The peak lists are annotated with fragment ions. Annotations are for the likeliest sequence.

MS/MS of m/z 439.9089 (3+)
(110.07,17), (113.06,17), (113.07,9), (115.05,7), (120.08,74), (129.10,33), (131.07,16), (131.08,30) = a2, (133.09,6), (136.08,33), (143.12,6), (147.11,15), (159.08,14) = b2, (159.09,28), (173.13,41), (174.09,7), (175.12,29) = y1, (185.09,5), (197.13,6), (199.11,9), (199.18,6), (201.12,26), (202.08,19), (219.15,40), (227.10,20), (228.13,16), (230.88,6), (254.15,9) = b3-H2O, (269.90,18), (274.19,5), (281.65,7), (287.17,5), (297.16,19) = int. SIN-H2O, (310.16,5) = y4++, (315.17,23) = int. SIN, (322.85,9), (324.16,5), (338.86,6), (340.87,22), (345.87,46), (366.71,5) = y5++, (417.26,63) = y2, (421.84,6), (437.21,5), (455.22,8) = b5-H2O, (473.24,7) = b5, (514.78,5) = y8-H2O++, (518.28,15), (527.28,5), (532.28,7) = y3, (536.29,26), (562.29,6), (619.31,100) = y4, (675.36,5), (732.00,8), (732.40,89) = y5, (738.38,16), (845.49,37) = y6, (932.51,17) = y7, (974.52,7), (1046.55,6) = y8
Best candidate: ASINSLLSDK[+114.0429]R, very high, 99%
PTMs: a diglycine remnant of ubiquitin on K10
Formula: C54H96N18O20
Theoretical neutral mass: 1316.7048 Da
Matched intensity: 41%
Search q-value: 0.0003
From protein: Copper-transporting ATPase 1 (Atp7a, Q64430)
Residues: 1453-1463
Protein's organism: Mus musculus
Precursor neutral mass: 1316.705 Da
Order taken from the database: A1-S2

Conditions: The analysed material came from Mus musculus. The sample: material: macrophages; treatment: interleukin-4; extract: K-ε-GG ubiquitin remnant peptide enrichment. Digestion of the proteins employed trypsin. Instrument and fragmentation method: Q Exactive, HCD.